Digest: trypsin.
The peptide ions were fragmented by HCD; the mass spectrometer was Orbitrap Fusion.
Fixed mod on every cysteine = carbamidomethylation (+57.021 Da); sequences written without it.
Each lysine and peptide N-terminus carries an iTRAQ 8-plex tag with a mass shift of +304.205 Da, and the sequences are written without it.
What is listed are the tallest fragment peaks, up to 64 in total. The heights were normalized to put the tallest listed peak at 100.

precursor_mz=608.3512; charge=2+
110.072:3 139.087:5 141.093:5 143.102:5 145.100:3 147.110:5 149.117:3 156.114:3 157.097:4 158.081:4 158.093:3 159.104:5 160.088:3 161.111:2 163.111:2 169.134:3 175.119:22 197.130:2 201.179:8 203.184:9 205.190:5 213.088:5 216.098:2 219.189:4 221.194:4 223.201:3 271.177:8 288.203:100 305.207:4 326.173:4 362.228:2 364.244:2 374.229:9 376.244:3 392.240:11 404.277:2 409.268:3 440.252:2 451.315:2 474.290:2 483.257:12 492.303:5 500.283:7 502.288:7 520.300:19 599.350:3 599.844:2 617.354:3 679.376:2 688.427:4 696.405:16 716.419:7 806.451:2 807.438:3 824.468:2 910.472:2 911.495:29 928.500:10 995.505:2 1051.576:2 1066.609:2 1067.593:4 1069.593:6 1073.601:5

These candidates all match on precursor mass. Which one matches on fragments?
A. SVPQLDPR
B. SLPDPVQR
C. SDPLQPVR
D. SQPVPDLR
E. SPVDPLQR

SQPVPDLR, labeled D. Per candidate, the matched b and y ions number 5 for A, 3 for B, 3 for C, 11 for D and 3 for E.

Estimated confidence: near certain, 99%
Annotated peaks: {"y1-NH3": 158.09, "internal-PV-CO": 169.13, "y1": 175.12, "internal-PV": 197.13, "internal-PD": 213.09, "y2-NH3": 271.18, "y2": 288.20, "internal-PDL": 326.17, "a1": 364.24, "b1": 392.24, "y4-NH3": 483.26, "a2": 492.30, "y4": 500.28, "b2-H2O": 502.29, "b2": 520.30, "y5": 599.35, "prec-NH3^2+": 599.84, "b3": 617.35, "y6-NH3": 679.38, "a4": 688.43, "y6": 696.41, "b4": 716.42, "y7-H2O": 806.45, "y7-NH3": 807.44, "y7": 824.47, "b6": 928.50}